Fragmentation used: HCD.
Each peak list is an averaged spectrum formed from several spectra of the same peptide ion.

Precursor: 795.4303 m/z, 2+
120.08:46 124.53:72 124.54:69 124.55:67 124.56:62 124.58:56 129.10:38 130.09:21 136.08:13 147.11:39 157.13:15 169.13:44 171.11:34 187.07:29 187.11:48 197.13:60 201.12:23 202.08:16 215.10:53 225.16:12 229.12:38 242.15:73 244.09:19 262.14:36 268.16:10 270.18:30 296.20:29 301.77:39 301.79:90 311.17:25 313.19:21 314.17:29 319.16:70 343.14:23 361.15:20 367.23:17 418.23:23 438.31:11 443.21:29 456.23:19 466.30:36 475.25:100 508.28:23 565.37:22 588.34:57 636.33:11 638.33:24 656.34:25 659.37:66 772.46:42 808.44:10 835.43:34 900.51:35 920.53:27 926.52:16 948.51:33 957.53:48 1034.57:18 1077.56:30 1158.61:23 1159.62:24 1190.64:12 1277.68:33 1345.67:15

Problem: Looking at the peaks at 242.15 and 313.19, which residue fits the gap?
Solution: A residue mass of 71.04, that of alanine (A), matches the observed gap of 71.04.

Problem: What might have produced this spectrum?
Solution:
* GALASLELAQQFVDK (0.99)

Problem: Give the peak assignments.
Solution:
* 147.11 = y1
* 262.14 = y2
* 508.28 = y4
* 636.33 = y5
* 835.43 = y7
* 948.51 = y8
* 1077.56 = y9
* 1190.64 = y10
* 1277.68 = y11
* 242.15 = b3
* 313.19 = b4
* 129.10 = y1-H2O
* 130.09 = y1-NH3
* 120.08 = immonium F

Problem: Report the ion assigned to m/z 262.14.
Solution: The annotation at m/z 262.14 is y2, which stands for the last 2 residues (DK), charge 1+.

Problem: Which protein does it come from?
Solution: Ancillary SecYEG translocon subunit (yfgM, P76576), residues 87 to 101.

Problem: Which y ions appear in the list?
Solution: y1, y2, y4, y5, y7, y8, y9, y10 and y11.

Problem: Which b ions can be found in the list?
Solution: b3 and b4.